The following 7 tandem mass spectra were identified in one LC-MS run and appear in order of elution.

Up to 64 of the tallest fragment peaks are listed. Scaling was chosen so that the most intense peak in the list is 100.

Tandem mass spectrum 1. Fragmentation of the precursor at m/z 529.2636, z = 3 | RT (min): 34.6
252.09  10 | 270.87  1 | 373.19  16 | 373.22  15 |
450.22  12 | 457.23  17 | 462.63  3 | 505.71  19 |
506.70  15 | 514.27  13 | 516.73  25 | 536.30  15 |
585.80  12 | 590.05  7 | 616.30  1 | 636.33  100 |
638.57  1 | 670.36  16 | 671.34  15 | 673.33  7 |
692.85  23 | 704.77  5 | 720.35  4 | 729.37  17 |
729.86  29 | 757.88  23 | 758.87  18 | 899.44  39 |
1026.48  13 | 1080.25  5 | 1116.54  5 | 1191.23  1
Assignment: AGGEPFKPEAWRPGS - 90%
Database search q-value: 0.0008
Annotated peaks:
252.09  10 = n/a | 270.87  1 = n/a | 373.19  16 = n/a | 373.22  15 = int(PFK) |
450.22  12 = y8++ | 457.23  17 = b9++ | 462.63  3 = n/a | 505.71  19 = n/a |
506.70  15 = n/a | 514.27  13 = y9++ | 516.73  25 = n/a | 536.30  15 = n/a |
585.80  12 = n/a | 590.05  7 = n/a | 616.30  1 = n/a | 636.33  100 = y11++ |
638.57  1 = n/a | 670.36  16 = int(PFKPEA) | 671.34  15 = n/a | 673.33  7 = n/a |
692.85  23 = n/a | 704.77  5 = n/a | 720.35  4 = n/a | 729.37  17 = y13++ |
729.86  29 = n/a | 757.88  23 = y14++ | 758.87  18 = n/a | 899.44  39 = y8 |
1026.48  13 = n/a | 1080.25  5 = n/a | 1116.54  5 = n/a | 1191.23  1 = n/a

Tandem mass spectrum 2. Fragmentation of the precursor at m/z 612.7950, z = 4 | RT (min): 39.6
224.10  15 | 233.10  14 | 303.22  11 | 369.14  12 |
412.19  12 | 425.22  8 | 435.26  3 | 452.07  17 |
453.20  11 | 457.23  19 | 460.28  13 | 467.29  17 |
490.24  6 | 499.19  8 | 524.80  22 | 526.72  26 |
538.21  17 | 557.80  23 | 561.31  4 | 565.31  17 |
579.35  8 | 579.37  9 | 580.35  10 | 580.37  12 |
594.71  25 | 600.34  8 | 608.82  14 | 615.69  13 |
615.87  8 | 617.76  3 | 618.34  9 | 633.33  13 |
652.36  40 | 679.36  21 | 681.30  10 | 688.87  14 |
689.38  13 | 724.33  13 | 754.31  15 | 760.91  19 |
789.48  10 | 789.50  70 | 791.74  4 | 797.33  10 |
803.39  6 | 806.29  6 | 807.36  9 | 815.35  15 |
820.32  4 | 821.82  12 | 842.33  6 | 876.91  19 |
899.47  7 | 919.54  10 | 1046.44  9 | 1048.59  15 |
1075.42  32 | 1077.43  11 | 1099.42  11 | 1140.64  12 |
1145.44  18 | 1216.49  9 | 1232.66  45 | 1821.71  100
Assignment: ERTMYDDYAANAEEPIIYKR - 90%
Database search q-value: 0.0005
Annotated peaks:
224.10  15 = n/a | 233.10  14 = n/a | 303.22  11 = n/a | 369.14  12 = n/a |
412.19  12 = n/a | 425.22  8 = n/a | 435.26  3 = n/a | 452.07  17 = n/a |
453.20  11 = n/a | 457.23  19 = n/a | 460.28  13 = n/a | 467.29  17 = n/a |
490.24  6 = n/a | 499.19  8 = n/a | 524.80  22 = n/a | 526.72  26 = n/a |
538.21  17 = n/a | 557.80  23 = n/a | 561.31  4 = n/a | 565.31  17 = n/a |
579.35  8 = y4 | 579.37  9 = n/a | 580.35  10 = n/a | 580.37  12 = n/a |
594.71  25 = n/a | 600.34  8 = n/a | 608.82  14 = n/a | 615.69  13 = n/a |
615.87  8 = n/a | 617.76  3 = n/a | 618.34  9 = n/a | 633.33  13 = n/a |
652.36  40 = y11++ | 679.36  21 = y12-NH3++ | 681.30  10 = b5 | 688.87  14 = n/a |
689.38  13 = n/a | 724.33  13 = n/a | 754.31  15 = n/a | 760.91  19 = n/a |
789.48  10 = n/a | 789.50  70 = y6 | 791.74  4 = n/a | 797.33  10 = n/a |
803.39  6 = n/a | 806.29  6 = n/a | 807.36  9 = n/a | 815.35  15 = n/a |
820.32  4 = n/a | 821.82  12 = b14-NH3++ | 842.33  6 = n/a | 876.91  19 = n/a |
899.47  7 = n/a | 919.54  10 = n/a | 1046.44  9 = n/a | 1048.59  15 = n/a |
1075.42  32 = n/a | 1077.43  11 = n/a | 1099.42  11 = n/a | 1140.64  12 = n/a |
1145.44  18 = b9 | 1216.49  9 = b10 | 1232.66  45 = y10 | 1821.71  100 = n/a

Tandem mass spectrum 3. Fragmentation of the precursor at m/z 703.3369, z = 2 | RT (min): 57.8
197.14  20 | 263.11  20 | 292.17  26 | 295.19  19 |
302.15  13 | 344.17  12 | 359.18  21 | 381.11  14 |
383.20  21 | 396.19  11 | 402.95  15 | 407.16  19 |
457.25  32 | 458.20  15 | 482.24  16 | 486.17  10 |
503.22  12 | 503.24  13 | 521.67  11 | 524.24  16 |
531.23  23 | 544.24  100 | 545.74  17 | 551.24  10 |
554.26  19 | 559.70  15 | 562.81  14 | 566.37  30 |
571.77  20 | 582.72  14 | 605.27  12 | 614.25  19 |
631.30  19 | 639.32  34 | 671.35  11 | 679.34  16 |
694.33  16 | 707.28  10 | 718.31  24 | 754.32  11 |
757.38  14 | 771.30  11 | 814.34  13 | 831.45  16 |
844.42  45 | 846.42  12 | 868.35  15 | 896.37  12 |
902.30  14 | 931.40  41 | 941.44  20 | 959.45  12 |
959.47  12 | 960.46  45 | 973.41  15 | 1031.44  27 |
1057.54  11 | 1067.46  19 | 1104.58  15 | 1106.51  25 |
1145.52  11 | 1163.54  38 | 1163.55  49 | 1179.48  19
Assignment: ELGFDSSNVYKF - 99%
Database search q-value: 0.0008
Annotated peaks:
197.14  20 = n/a | 263.11  20 = n/a | 292.17  26 = n/a | 295.19  19 = n/a |
302.15  13 = n/a | 344.17  12 = n/a | 359.18  21 = n/a | 381.11  14 = n/a |
383.20  21 = n/a | 396.19  11 = n/a | 402.95  15 = n/a | 407.16  19 = n/a |
457.25  32 = y3 | 458.20  15 = n/a | 482.24  16 = n/a | 486.17  10 = n/a |
503.22  12 = n/a | 503.24  13 = n/a | 521.67  11 = n/a | 524.24  16 = n/a |
531.23  23 = n/a | 544.24  100 = b5-H2O | 545.74  17 = n/a | 551.24  10 = n/a |
554.26  19 = n/a | 559.70  15 = n/a | 562.81  14 = n/a | 566.37  30 = n/a |
571.77  20 = n/a | 582.72  14 = n/a | 605.27  12 = n/a | 614.25  19 = n/a |
631.30  19 = n/a | 639.32  34 = n/a | 671.35  11 = n/a | 679.34  16 = n/a |
694.33  16 = prec-H2O++ | 707.28  10 = n/a | 718.31  24 = b7-H2O | 754.32  11 = n/a |
757.38  14 = y6 | 771.30  11 = n/a | 814.34  13 = n/a | 831.45  16 = n/a |
844.42  45 = y7 | 846.42  12 = n/a | 868.35  15 = n/a | 896.37  12 = n/a |
902.30  14 = n/a | 931.40  41 = b9-H2O | 941.44  20 = y8-H2O | 959.45  12 = y8 |
959.47  12 = n/a | 960.46  45 = n/a | 973.41  15 = n/a | 1031.44  27 = n/a |
1057.54  11 = n/a | 1067.46  19 = n/a | 1104.58  15 = n/a | 1106.51  25 = y9 |
1145.52  11 = y10-H2O | 1163.54  38 = y10 | 1163.55  49 = n/a | 1179.48  19 = n/a

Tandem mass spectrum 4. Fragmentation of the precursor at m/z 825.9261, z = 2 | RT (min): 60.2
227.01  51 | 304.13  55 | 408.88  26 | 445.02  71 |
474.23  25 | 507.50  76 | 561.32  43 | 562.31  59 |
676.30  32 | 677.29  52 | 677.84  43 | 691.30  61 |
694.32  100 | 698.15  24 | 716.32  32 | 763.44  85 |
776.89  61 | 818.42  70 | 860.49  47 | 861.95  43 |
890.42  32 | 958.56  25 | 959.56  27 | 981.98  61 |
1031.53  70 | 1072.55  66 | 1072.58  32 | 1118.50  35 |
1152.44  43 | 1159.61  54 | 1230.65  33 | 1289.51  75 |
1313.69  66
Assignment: VGYTASDPVSLPFAAR - 90%
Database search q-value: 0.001
Annotated peaks:
227.01  51 = n/a | 304.13  55 = n/a | 408.88  26 = n/a | 445.02  71 = n/a |
474.23  25 = b5-H2O | 507.50  76 = n/a | 561.32  43 = y5 | 562.31  59 = n/a |
676.30  32 = b7-H2O | 677.29  52 = n/a | 677.84  43 = n/a | 691.30  61 = n/a |
694.32  100 = b7 | 698.15  24 = n/a | 716.32  32 = n/a | 763.44  85 = n/a |
776.89  61 = n/a | 818.42  70 = n/a | 860.49  47 = y8 | 861.95  43 = n/a |
890.42  32 = b9 | 958.56  25 = n/a | 959.56  27 = n/a | 981.98  61 = n/a |
1031.53  70 = n/a | 1072.55  66 = b11-H2O | 1072.58  32 = y10 | 1118.50  35 = n/a |
1152.44  43 = n/a | 1159.61  54 = y11 | 1230.65  33 = y12 | 1289.51  75 = n/a |
1313.69  66 = y13-H2O

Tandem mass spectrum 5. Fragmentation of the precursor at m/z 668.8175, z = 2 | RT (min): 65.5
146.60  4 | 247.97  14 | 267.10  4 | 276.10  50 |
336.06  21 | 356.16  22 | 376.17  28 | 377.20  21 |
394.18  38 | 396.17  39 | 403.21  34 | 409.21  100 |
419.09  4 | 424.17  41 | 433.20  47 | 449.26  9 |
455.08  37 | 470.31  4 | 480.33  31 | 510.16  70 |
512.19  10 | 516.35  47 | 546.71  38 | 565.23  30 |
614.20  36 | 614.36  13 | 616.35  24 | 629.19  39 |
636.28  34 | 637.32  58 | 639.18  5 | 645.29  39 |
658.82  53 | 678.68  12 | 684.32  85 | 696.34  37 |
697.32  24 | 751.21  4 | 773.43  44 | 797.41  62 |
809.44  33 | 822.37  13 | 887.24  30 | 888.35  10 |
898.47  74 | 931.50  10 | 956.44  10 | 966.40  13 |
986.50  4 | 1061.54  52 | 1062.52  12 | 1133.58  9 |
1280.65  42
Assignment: GM(+15.99)AYTLGAFFDK - 90%
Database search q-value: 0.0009
Annotated peaks:
146.60  4 = n/a | 247.97  14 = n/a | 267.10  4 = n/a | 276.10  50 = b3 |
336.06  21 = n/a | 356.16  22 = n/a | 376.17  28 = n/a | 377.20  21 = n/a |
394.18  38 = n/a | 396.17  39 = n/a | 403.21  34 = n/a | 409.21  100 = y3 |
419.09  4 = n/a | 424.17  41 = n/a | 433.20  47 = n/a | 449.26  9 = n/a |
455.08  37 = n/a | 470.31  4 = n/a | 480.33  31 = n/a | 510.16  70 = n/a |
512.19  10 = n/a | 516.35  47 = n/a | 546.71  38 = n/a | 565.23  30 = n/a |
614.20  36 = n/a | 614.36  13 = n/a | 616.35  24 = n/a | 629.19  39 = n/a |
636.28  34 = n/a | 637.32  58 = n/a | 639.18  5 = n/a | 645.29  39 = n/a |
658.82  53 = n/a | 678.68  12 = n/a | 684.32  85 = y6 | 696.34  37 = n/a |
697.32  24 = n/a | 751.21  4 = n/a | 773.43  44 = n/a | 797.41  62 = y7 |
809.44  33 = n/a | 822.37  13 = n/a | 887.24  30 = n/a | 888.35  10 = n/a |
898.47  74 = y8 | 931.50  10 = n/a | 956.44  10 = n/a | 966.40  13 = n/a |
986.50  4 = n/a | 1061.54  52 = y9 | 1062.52  12 = n/a | 1133.58  9 = n/a |
1280.65  42 = n/a

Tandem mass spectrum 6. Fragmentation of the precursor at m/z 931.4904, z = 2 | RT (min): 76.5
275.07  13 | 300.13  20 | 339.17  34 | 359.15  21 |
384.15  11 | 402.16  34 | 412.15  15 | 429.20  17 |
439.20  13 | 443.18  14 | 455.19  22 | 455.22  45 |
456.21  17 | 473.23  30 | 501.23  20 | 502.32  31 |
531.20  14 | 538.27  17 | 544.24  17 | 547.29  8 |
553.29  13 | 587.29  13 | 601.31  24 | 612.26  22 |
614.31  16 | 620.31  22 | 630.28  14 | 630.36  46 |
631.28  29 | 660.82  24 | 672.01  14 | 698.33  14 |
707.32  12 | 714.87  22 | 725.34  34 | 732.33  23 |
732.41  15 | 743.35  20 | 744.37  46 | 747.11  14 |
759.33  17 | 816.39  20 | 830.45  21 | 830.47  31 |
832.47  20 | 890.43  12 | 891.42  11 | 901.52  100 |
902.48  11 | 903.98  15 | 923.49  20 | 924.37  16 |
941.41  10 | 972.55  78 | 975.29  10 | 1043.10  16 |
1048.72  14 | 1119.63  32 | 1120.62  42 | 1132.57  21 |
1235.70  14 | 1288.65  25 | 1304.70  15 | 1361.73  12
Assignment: SGAADVELFAAVTELAAAR - 90%
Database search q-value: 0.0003
Annotated peaks:
275.07  13 = n/a | 300.13  20 = n/a | 339.17  34 = n/a | 359.15  21 = n/a |
384.15  11 = b5-H2O | 402.16  34 = b5 | 412.15  15 = n/a | 429.20  17 = n/a |
439.20  13 = n/a | 443.18  14 = n/a | 455.19  22 = n/a | 455.22  45 = n/a |
456.21  17 = n/a | 473.23  30 = a6 | 501.23  20 = b6 | 502.32  31 = n/a |
531.20  14 = n/a | 538.27  17 = n/a | 544.24  17 = n/a | 547.29  8 = n/a |
553.29  13 = n/a | 587.29  13 = n/a | 601.31  24 = n/a | 612.26  22 = b7-H2O |
614.31  16 = n/a | 620.31  22 = n/a | 630.28  14 = b7 | 630.36  46 = y6 |
631.28  29 = n/a | 660.82  24 = n/a | 672.01  14 = n/a | 698.33  14 = n/a |
707.32  12 = n/a | 714.87  22 = n/a | 725.34  34 = b8-H2O | 732.33  23 = n/a |
732.41  15 = n/a | 743.35  20 = b8 | 744.37  46 = n/a | 747.11  14 = n/a |
759.33  17 = n/a | 816.39  20 = n/a | 830.45  21 = n/a | 830.47  31 = y8 |
832.47  20 = n/a | 890.43  12 = b9 | 891.42  11 = n/a | 901.52  100 = y9 |
902.48  11 = n/a | 903.98  15 = n/a | 923.49  20 = n/a | 924.37  16 = n/a |
941.41  10 = n/a | 972.55  78 = y10 | 975.29  10 = n/a | 1043.10  16 = n/a |
1048.72  14 = n/a | 1119.63  32 = y11 | 1120.62  42 = y11 M+1 | 1132.57  21 = n/a |
1235.70  14 = n/a | 1288.65  25 = n/a | 1304.70  15 = n/a | 1361.73  12 = y13

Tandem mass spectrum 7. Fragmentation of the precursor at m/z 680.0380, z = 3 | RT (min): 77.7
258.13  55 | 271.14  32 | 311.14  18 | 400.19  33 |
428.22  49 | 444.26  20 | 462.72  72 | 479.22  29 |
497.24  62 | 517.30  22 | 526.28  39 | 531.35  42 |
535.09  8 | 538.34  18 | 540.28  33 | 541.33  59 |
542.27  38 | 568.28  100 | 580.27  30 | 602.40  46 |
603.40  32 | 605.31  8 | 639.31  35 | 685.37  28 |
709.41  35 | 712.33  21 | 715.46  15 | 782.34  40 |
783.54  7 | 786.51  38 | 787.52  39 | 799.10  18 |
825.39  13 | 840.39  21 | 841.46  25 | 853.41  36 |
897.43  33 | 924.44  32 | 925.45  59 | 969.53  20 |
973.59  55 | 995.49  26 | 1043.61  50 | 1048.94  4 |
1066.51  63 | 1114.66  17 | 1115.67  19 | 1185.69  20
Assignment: AGVEAPADAAAAAWALATLAVK - 90%
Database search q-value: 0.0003
Annotated peaks:
258.13  55 = n/a | 271.14  32 = n/a | 311.14  18 = n/a | 400.19  33 = int(AAAW) |
428.22  49 = b5 | 444.26  20 = n/a | 462.72  72 = n/a | 479.22  29 = n/a |
497.24  62 = n/a | 517.30  22 = n/a | 526.28  39 = n/a | 531.35  42 = y5 |
535.09  8 = n/a | 538.34  18 = n/a | 540.28  33 = n/a | 541.33  59 = n/a |
542.27  38 = n/a | 568.28  100 = n/a | 580.27  30 = n/a | 602.40  46 = n/a |
603.40  32 = n/a | 605.31  8 = n/a | 639.31  35 = n/a | 685.37  28 = n/a |
709.41  35 = n/a | 712.33  21 = n/a | 715.46  15 = y7 | 782.34  40 = n/a |
783.54  7 = n/a | 786.51  38 = y8 | 787.52  39 = n/a | 799.10  18 = n/a |
825.39  13 = n/a | 840.39  21 = n/a | 841.46  25 = y18++ | 853.41  36 = b10 |
897.43  33 = n/a | 924.44  32 = b11 | 925.45  59 = n/a | 969.53  20 = n/a |
973.59  55 = n/a | 995.49  26 = b12 | 1043.61  50 = y10 | 1048.94  4 = n/a |
1066.51  63 = b13 | 1114.66  17 = y11 | 1115.67  19 = n/a | 1185.69  20 = y12

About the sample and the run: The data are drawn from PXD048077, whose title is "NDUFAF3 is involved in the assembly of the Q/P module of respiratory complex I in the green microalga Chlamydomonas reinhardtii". Species: Chlamydomonas reinhardtii. The study asks how mitochondrial complex I, including the ferredoxin bridge and carbonic anhydrase domain, is assembled in Chlamydomonas reinhardtii, focusing on the assembly factor NDUFAF3. Mitochondria from a strain with C-terminally 3xFLAG-tagged NDUFAF3 were used for anti-FLAG immunoprecipitations, compared with wild-type mitochondria. Protein G immunoprecipitations with or without TYKY antibodies were also run, and interacting proteins were identified by mass spectrometry. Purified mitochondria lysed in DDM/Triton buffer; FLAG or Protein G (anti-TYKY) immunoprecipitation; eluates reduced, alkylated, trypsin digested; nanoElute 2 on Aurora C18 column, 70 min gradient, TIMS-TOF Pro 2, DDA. Protein cleavage by trypsin. Which instrument? Q Exactive.